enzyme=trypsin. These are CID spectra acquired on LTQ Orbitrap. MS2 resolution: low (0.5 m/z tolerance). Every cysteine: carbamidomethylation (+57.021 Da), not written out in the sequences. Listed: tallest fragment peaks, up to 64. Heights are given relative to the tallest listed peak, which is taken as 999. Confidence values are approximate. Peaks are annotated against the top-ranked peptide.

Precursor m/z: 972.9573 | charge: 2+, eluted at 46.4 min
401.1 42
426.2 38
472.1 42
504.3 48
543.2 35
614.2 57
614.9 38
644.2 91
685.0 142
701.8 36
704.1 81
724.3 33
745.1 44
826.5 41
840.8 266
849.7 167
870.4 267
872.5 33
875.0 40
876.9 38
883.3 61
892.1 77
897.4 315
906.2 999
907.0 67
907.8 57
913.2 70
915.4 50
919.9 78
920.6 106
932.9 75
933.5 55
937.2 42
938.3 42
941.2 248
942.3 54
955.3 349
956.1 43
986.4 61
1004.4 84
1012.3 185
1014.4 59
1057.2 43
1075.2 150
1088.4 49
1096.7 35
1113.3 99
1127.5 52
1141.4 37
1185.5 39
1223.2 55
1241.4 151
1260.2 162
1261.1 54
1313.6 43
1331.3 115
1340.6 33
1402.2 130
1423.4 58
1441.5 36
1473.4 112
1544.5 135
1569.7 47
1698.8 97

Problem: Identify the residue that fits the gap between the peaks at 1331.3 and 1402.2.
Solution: The observed gap, 70.9, agrees with the residue mass of alanine (A), 71.0.

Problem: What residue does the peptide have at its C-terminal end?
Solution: Aspartate, symbol D.

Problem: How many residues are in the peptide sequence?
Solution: Its length is 22 residues.

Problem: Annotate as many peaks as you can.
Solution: 401.1: b4, 472.1: b5, 543.2: b6, 614.2: b7, 685.0: b8, 704.1: y6, 724.3: b9-H2O, 870.4: b11, 913.2: a12, 941.2: b12, 942.3: b12 M+1, 1004.4: y10, 1012.3: b13, 1057.2: y11-H2O, 1075.2: y11, 1113.3: b14, 1223.2: b16-H2O, 1241.4: b16, 1260.2: y14, 1261.1: y14 M+1, 1331.3: y15, 1402.2: y16, 1423.4: b18-H2O, 1441.5: b18, 1473.4: y17, 1544.5: y18, 1698.8: b20

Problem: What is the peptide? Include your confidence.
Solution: ADDVAAAAGGAAATGASLQEID
Confidence: confident
Runners-up: nothing close

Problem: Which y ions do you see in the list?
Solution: y6, y10, y11, y14, y15, y16, y17 and y18.

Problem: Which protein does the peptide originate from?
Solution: Uncharacterized protein (OsJ_00311, A2ZP31), residues 137 to 158 (other genes whose proteins hold it: 1).